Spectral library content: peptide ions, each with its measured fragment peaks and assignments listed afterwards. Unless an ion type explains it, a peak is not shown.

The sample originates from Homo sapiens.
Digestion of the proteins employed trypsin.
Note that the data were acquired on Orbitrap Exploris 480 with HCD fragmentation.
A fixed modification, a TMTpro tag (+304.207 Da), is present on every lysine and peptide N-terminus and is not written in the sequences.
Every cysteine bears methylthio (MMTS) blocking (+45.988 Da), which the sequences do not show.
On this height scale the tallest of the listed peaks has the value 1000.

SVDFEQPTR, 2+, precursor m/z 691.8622
112.0872  121 (Imm-R-NH3); 120.0808  167 (Imm-F); 158.0928  141 (y1-NH3);
175.1192  582 (y1); 259.1404  171 (y2-NH3); 305.2148  511 (cleaved tag);
356.1933  380 (y3-NH3); 373.2200  280 (y3); 392.2461  158 (b1);
483.2675  170 (y4-H2O); 484.2525  148 (y4-NH3); 501.2779  321 (y4);
606.3414  341 (b3); 753.4105  161 (b4); 777.3893  1000 (y6);
882.4533  192 (b5); 1010.5115  111 (b6)
Chance of being right: 99%